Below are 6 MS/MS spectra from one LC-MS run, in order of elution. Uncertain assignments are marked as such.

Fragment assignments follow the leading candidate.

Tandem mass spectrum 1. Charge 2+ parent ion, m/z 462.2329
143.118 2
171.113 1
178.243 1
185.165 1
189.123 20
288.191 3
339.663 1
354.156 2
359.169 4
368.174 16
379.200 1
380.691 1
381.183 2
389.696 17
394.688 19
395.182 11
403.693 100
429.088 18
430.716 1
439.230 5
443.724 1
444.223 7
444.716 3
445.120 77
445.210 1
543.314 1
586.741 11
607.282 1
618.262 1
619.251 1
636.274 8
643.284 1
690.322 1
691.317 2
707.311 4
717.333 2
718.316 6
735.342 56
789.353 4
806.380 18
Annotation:
* 189.123 = y2+ +AV
* 288.191 = y3+ +V
* 543.314 = y6+ +PSA
* 636.274 = b6+
* 735.342 = b7+ +V
* 368.174 = b7++
* 806.380 = b8+ +A
* 403.693 = b8++
* 171.113 = y2-H2O+
* 618.262 = b6-H2O+
* 619.251 = b6-NH3+
* 717.333 = b7-H2O+
* 718.316 = b7-NH3+
* 359.169 = b7-H2O++
* 789.353 = b8-NH3+
* 394.688 = b8-H2O++
* 395.182 = b8-NH3++
Possible sequences:
1. QHDPSAVAV (99%)
Modifications: none; Elemental formula: C39H62N12O14; Protein: Nuclear pore complex protein Nup160 (NUP160, Q12769); Residues: 1198-1206

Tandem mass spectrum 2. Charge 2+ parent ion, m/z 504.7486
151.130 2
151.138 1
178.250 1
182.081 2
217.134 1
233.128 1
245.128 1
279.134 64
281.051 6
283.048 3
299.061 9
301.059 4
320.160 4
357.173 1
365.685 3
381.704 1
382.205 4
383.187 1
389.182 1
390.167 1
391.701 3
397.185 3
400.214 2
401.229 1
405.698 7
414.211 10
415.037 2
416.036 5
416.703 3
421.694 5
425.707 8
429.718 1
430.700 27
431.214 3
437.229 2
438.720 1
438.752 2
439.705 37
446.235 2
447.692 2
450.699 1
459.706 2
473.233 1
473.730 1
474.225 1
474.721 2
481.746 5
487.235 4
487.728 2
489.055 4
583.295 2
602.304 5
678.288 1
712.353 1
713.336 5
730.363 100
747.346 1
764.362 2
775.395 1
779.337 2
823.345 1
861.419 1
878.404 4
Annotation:
* 182.081 = y1+ +Y
* 279.134 = y2+ +P
* 764.362 = y6+
* 861.419 = y7+ +P
* 431.214 = y7++
* 245.128 = b2+ +FP
* 401.229 = b3+ +R
* 602.304 = b5+ +SN
* 730.363 = b6+ +Q
* 365.685 = b6++
* 414.211 = b7++ +P
* 389.182 = y3-H2O+
* 390.167 = y3-NH3+
* 747.346 = y6-NH3+
* 712.353 = b6-H2O+
* 713.336 = b6-NH3+
* 357.173 = b6-NH3++
* 405.698 = b7-NH3++
* 217.134 = a2+
* 583.295 = internal PRSNQ
Possible sequences:
1. FPRSNQPY (99%)
Modifications: none; Elemental formula: C46H65N13O13; Protein: Caprin-1 (CAPRIN1, Q14444); Residues: 597-604

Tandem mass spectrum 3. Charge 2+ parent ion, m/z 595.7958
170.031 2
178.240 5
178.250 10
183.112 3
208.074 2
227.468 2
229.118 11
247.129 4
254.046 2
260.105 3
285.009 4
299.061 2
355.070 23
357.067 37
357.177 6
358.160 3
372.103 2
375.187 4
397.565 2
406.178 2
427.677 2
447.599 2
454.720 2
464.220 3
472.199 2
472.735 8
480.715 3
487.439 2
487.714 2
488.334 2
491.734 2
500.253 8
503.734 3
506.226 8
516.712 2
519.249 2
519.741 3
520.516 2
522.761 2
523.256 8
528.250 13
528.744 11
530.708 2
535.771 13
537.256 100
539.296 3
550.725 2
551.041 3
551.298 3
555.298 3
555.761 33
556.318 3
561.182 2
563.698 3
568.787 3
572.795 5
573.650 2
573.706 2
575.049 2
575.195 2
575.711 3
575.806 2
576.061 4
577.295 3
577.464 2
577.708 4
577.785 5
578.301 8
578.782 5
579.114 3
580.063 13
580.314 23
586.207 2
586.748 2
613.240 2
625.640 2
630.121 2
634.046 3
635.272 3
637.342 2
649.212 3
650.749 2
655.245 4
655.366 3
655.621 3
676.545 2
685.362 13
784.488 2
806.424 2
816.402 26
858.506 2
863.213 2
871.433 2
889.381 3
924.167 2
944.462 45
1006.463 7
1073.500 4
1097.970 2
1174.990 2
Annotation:
* 247.129 = y2+ +EV
* 375.187 = y3+ +Q
* 506.226 = y4+ +M
* 635.272 = y5+ +E
* 1006.463 = y8+ +SRQ
* 503.734 = y8++
* 556.318 = b5+
* 685.362 = b6+ +E
* 816.402 = b7+ +M
* 944.462 = b8+ +Q
* 472.735 = b8++
* 1073.500 = b9+ +E
* 537.256 = b9++
* 229.118 = y2-H2O+
* 357.177 = y3-H2O+
* 358.160 = y3-NH3+
* 539.296 = b5-NH3+
* 464.220 = b8-NH3++
* 528.250 = b9-H2O++
* 528.744 = b9-NH3++
* 260.105 = internal MQ
Possible sequences:
1. ALSRQEMQEV (99%)
Modifications: none; Elemental formula: C48H83N15O18S; Protein: Heterogeneous nuclear ribonucleoproteins A2/B1 (HNRNPA2B1, P22626); Residues: 187-196

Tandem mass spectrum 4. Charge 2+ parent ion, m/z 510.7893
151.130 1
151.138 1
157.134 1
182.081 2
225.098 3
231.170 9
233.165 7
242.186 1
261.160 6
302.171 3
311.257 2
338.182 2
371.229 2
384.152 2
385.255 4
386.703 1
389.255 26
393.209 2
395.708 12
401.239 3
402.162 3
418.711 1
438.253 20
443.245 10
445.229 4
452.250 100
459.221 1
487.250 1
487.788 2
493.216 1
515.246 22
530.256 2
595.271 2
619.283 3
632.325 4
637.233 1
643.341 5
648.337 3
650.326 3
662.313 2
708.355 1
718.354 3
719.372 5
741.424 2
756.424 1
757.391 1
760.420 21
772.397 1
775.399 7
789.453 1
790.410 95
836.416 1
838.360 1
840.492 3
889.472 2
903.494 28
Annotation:
* 231.170 = y2+ +IV
* 632.325 = y7+
* 760.420 = y8+ +K
* 261.160 = b2+ +FL
* 389.255 = b3+ +K
* 648.337 = b6+ +SGD
* 719.372 = b7+ +A
* 790.410 = b8+ +A
* 395.708 = b8++
* 903.494 = b9+ +I
* 452.250 = b9++
* 772.397 = b8-H2O+
* 386.703 = b8-H2O++
* 443.245 = b9-H2O++
* 233.165 = a2+
* 242.186 = internal LK
Possible sequences:
1. FLKSGDAAIV (99%)
Modifications: none; Elemental formula: C47H77N11O14

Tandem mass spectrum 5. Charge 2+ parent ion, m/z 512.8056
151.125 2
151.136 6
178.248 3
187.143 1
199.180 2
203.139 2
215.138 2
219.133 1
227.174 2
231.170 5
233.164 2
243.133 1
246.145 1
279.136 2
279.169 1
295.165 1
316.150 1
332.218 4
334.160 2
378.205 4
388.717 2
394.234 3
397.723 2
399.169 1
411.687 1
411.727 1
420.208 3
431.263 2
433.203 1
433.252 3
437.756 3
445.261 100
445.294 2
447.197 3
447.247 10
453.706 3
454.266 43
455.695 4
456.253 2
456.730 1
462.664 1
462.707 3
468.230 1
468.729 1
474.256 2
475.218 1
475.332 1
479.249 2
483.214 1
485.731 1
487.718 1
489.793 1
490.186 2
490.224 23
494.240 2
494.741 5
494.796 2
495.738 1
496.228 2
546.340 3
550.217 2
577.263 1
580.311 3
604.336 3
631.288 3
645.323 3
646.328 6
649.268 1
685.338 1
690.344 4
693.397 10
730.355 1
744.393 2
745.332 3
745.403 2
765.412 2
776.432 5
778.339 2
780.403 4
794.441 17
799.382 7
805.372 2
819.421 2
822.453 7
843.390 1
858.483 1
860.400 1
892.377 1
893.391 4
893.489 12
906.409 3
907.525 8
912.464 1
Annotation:
* 231.170 = y2+ +LV
* 332.218 = y3+ +T
* 580.311 = b5+
* 693.397 = b6+ +L
* 794.441 = b7+ +T
* 397.723 = b7++
* 907.525 = b8+ +L
* 454.266 = b8++
* 776.432 = b7-H2O+
* 388.717 = b7-H2O++
* 445.261 = b8-H2O++
* 187.143 = internal LT-CO
* 215.138 = internal LT
Possible sequences:
1. HLTEVLTLV (30%)
2. ELSHLLTLV (25%)
Another sequence also explains some of the peaks.
Probably mixed in: FLDNSLDTV, charge 2, m/z 512.25; its peaks: y2+ 219.133, y3+ 334.160, y4+ 447.247, b5+ 577.263, b6+ 690.344, b7+ 805.372

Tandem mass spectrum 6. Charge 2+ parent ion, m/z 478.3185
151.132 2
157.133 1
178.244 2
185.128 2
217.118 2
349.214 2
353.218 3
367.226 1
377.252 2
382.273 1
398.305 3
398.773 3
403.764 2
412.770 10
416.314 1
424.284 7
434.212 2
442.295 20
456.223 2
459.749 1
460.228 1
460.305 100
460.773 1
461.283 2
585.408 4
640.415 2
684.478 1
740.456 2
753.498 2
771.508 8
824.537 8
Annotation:
* 585.408 = y5+
* 684.478 = y6+ +V
* 771.508 = y7+ +S
* 185.128 = b2+ +AL
* 640.415 = b6+
* 753.498 = b7+ +L
* 377.252 = b7++
* 824.537 = b8+ +A
* 412.770 = b8++
* 353.218 = b4-H2O+
* 403.764 = b8-H2O++
* 157.133 = a2+
Possible sequences:
1. ALSVLRLAL (99%)
Modifications: none; Elemental formula: C44H82N12O11; Protein: Serine protease inhibitor Kazal-type 2 (SPINK2, P20155); Residues: 2-10

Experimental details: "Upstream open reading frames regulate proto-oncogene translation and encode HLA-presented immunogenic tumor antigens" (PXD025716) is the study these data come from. The analysed material came from Homo sapiens. Recorded for this sample: material: CD34-enriched hematopoietic progenitor cells from mobilized blood; clinical group: benign (no hematological malignancy); extract: HLA class I peptides (W6/32 immunoaffinity); method: nano-LC-MS/MS, Orbitrap Fusion Lumos, CID, positive. No protease was added before measurement. Fragmentation type: CID.